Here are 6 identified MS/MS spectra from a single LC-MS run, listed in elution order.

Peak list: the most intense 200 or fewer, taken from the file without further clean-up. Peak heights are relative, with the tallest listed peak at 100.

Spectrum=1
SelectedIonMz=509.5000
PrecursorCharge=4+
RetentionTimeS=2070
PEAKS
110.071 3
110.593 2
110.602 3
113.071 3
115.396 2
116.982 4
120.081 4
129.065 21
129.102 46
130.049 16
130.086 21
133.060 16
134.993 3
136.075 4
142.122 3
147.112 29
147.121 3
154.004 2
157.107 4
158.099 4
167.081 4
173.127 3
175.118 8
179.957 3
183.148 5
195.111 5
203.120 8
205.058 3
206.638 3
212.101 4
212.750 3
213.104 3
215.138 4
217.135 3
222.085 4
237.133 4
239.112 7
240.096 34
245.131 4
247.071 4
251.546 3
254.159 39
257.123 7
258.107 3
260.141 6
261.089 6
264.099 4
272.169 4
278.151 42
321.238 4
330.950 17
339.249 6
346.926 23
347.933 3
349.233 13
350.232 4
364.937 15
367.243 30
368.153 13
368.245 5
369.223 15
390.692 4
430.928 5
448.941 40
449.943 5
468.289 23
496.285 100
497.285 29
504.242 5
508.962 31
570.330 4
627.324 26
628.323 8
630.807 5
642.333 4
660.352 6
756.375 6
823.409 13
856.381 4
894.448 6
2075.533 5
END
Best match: RPLEMEQQQAYRPEMK selected as M+1
Chance of being right: 0.90
Species: Homo sapiens | Order taken from the database: R1-P2, E6-Q9, P13-E14
Matched peaks: 147.112 = y1, 278.151 = y2, 504.242 = y4, 660.352 = y5, 823.409 = y6, 894.448 = y7, 254.159 = b2, 367.243 = b3, 496.285 = b4, 627.324 = b5, 129.102 = y1-H2O, 130.086 = y1-NH3, 260.141 = y2-H2O, 642.333 = y5-H2O, 630.807 = y10-H2O++, 237.133 = b2-NH3, 349.233 = b3-H2O, 175.118 = b3-H2O++, 339.249 = a3, 468.289 = a4, 240.096 = int. EQ-H2O, 257.123 = int. QQ, 258.107 = int. EQ, 261.089 = int. EM, 136.075 = imm. Y, 368.245 = b3 13C, 497.285 = b4 13C, 628.323 = b5 13C

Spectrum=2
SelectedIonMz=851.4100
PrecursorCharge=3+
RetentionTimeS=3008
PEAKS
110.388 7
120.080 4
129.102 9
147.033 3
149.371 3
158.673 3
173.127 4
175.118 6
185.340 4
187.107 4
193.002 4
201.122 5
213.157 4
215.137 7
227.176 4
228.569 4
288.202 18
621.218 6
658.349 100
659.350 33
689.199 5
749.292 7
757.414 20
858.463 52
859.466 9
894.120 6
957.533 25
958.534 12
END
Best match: QHNEEQSGDELLDVVTVPSGELR selected as M+1
Chance of being right: 0.90
Species: Homo sapiens | Order taken from the database: Q1-V14, P18-E21
Matched peaks: 175.118 = y1, 288.202 = y2, 658.349 = y6, 757.414 = y7, 858.463 = y8, 957.533 = y9, 621.218 = b5-NH3, 173.127 = int. VT-CO, 201.122 = int. VT, 227.176 = int. LL, 659.350 = y6 13C, 859.466 = y8 13C, 958.534 = y9 13C

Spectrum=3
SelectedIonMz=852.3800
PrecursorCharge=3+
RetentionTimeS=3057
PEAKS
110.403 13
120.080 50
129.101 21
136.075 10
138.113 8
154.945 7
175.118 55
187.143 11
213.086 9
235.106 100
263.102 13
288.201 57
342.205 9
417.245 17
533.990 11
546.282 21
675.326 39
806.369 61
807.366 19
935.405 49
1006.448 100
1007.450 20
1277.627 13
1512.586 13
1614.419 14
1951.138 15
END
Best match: DFDEKQQEANETLAEMEEELR selected as M+1
Chance of being right: 0.90
Species: Homo sapiens | Order taken from the database: D1-F2, D3-L13
Matched peaks: 175.118 = y1, 288.201 = y2, 417.245 = y3, 546.282 = y4, 675.326 = y5, 806.369 = y6, 935.405 = y7, 1006.448 = y8, 263.102 = b2, 235.106 = a2, 120.080 = imm. F, 807.366 = y6 13C, 1007.450 = y8 13C

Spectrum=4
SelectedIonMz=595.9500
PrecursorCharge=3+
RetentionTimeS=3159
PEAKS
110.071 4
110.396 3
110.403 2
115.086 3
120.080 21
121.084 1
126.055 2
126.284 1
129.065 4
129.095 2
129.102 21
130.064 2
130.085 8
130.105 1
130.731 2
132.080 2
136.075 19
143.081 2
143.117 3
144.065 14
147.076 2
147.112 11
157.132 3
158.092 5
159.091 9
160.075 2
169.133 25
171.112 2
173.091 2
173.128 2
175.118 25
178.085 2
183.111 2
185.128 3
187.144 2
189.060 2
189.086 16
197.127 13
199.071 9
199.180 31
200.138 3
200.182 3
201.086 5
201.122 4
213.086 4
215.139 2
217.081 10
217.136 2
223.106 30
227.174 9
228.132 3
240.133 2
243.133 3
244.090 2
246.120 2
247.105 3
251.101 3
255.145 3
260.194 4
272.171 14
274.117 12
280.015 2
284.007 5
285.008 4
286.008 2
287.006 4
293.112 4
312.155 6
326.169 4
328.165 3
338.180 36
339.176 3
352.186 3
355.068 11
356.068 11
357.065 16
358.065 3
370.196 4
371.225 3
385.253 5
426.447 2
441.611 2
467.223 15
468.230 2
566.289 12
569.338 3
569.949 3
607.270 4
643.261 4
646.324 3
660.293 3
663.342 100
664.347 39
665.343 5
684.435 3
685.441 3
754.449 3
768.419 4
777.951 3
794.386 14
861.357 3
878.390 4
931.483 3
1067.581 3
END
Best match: SYENLAAEIMPVEYR selected as M+1
Chance of being right: 0.90
Species: Homo sapiens | Order taken from the database: S1-Y2, E3-L5, A6-E8
Matched peaks: 175.118 = y1, 338.180 = y2, 467.223 = y3, 566.289 = y4, 663.342 = y5, 794.386 = y6, 251.101 = b2, 607.270 = b5, 878.390 = b8, 158.092 = y1-NH3, 646.324 = y5-NH3, 660.293 = b6-H2O, 861.357 = b8-NH3, 223.106 = a2, 326.169 = int. PVE, 328.165 = int. MPV, 136.075 = imm. Y, 468.230 = y3 13C, 664.347 = y5 13C

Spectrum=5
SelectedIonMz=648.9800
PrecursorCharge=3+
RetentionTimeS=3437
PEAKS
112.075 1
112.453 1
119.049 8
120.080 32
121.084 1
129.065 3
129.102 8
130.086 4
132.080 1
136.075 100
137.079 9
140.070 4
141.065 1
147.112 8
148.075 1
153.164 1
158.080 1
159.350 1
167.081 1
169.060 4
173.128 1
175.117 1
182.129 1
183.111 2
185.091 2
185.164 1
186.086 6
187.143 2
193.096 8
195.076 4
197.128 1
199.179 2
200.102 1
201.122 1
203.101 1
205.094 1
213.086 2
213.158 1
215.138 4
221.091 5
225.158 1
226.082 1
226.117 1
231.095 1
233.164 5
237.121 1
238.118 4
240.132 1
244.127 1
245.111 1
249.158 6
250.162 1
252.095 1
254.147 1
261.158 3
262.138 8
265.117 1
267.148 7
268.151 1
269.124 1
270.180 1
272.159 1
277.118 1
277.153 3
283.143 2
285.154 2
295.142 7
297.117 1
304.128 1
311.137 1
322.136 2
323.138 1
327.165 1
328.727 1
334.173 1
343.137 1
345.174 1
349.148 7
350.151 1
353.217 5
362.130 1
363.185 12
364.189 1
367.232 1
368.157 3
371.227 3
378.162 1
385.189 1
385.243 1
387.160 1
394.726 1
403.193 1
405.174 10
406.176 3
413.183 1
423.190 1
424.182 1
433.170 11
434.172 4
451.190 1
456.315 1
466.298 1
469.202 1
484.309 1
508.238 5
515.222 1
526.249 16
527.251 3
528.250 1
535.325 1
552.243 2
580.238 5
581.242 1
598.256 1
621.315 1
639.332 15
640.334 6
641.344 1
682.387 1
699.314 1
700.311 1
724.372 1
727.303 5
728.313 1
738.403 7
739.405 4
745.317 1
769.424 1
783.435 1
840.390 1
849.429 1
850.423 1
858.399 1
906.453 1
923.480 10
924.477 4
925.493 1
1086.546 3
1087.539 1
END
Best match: ETGYFFIYGQVLYTDK selected as M+1
Chance of being right: 0.90
Species: Homo sapiens | Order taken from the database: E1-T2, G3-F5, G9-Q10
Matched peaks: 147.112 = y1, 262.138 = y2, 363.185 = y3, 526.249 = y4, 639.332 = y5, 738.403 = y6, 923.480 = y8, 1086.546 = y9, 231.095 = b2, 598.256 = b5, 745.317 = b6, 858.399 = b7, 129.102 = y1-H2O, 130.086 = y1-NH3, 244.127 = y2-H2O, 245.111 = y2-NH3, 345.174 = y3-H2O, 508.238 = y4-H2O, 621.315 = y5-H2O, 849.429 = y7-NH3, 906.453 = y8-NH3, 213.086 = b2-H2O, 433.170 = b4-H2O, 580.238 = b5-H2O, 727.303 = b6-H2O, 840.390 = b7-H2O, 203.101 = a2, 185.164 = int. VL-CO, 186.086 = int. GQ, 193.096 = int. GY-CO, 213.158 = int. VL, 221.091 = int. GY, 233.164 = int. FI-CO, 237.121 = int. YT-CO, 249.158 = int. IY-CO, 261.158 = int. FI, 265.117 = int. YT, 267.148 = int. FF-CO, 277.153 = int. IY, 283.143 = int. YF-CO, 285.154 = int. GQV, 295.142 = int. FF, 304.128 = int. TGY-H2O, 311.137 = int. YF, 322.136 = int. TGY, 334.173 = int. IYG, 349.148 = int. YGQ, 368.157 = int. GYF, 120.080 = imm. F, 136.075 = imm. Y, 121.084 = imm. F 13C, 137.079 = imm. Y 13C, 250.162 = int. IY-CO 13C, 268.151 = int. FF-CO 13C, 350.151 = int. YGQ 13C, 364.189 = y3 13C, 434.172 = b4-H2O 13C, 527.251 = y4 13C, 528.250 = y4 13C2, 581.242 = b5-H2O 13C, 640.334 = y5 13C, 728.313 = b6-H2O 13C, 739.405 = y6 13C, 924.477 = y8 13C

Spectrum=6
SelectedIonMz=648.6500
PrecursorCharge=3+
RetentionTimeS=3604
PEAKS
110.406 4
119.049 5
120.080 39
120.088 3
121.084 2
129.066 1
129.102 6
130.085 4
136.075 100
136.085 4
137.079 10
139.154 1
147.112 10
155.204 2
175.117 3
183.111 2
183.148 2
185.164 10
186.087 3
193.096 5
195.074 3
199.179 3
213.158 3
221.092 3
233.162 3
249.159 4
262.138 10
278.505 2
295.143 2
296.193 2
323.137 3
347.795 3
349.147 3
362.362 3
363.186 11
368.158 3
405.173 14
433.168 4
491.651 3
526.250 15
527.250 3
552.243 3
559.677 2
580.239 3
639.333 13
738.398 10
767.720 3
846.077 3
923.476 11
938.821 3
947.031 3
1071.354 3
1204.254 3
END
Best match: ETGYFFIYGQVLYTDK
Chance of being right: 0.90
Species: Homo sapiens | Order taken from the database: E1-Y8, G9-Q10
Matched peaks: 147.112 = y1, 262.138 = y2, 363.186 = y3, 526.250 = y4, 639.333 = y5, 738.398 = y6, 923.476 = y8, 129.102 = y1-H2O, 130.085 = y1-NH3, 433.168 = b4-H2O, 580.239 = b5-H2O, 185.164 = int. VL-CO, 186.087 = int. GQ, 193.096 = int. GY-CO, 213.158 = int. VL, 221.092 = int. GY, 295.143 = int. FF, 349.147 = int. YGQ, 368.158 = int. GYF, 120.080 = imm. F, 136.075 = imm. Y, 121.084 = imm. F 13C, 137.079 = imm. Y 13C, 527.250 = y4 13C

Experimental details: The sample is from Homo sapiens. Digestion enzyme: trypsin. Fragmentation type: HCD.